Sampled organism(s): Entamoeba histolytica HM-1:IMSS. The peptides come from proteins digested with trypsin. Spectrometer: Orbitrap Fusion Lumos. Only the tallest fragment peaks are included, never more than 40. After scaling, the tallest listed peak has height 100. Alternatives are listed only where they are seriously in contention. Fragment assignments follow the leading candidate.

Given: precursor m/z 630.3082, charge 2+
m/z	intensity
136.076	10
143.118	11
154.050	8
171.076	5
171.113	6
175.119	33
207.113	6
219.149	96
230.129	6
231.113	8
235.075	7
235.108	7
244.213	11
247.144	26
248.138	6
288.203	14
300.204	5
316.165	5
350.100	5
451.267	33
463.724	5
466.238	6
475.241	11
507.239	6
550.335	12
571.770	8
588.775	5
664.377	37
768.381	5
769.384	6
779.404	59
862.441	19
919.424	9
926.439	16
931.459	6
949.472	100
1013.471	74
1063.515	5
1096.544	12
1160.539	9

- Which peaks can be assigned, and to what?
  175.12 → y1 +R
288.20 → y2 +I
451.27 → y3 +Y
550.34 → y4 +V
664.38 → y5 +N
779.40 → y6 +D
926.44 → y7 +M[+15.9949]
463.72 → y7²⁺
1013.47 → y8 +S
507.24 → y8²⁺
1160.54 → y9 +F
247.14 → b2 +VF
862.44 → y7-CH4SO
949.47 → y8-CH4SO
475.24 → y8-CH4SO²⁺
1096.54 → y9-CH4SO
571.77 → y9-H2O²⁺
316.17 → b3-H2O
219.15 → a2
207.11 → int FS-CO
235.08 → int SM[+15.9949]
235.11 → int FS
350.10 → int SM[+15.9949]D
136.08 → immonium Y

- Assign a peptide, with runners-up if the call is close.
  VFSM[+15.9949]DNVYIR - 99%

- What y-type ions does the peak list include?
  y1, y2, y3, y4, y5, y6, y7, y8 and y9.

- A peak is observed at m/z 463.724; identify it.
  The peak at m/z 463.724 is assigned to y7²⁺, which represents the last 7 residues (MDNVYIR), charge 2+.

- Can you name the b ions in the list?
  b2.

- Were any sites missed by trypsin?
  There are none.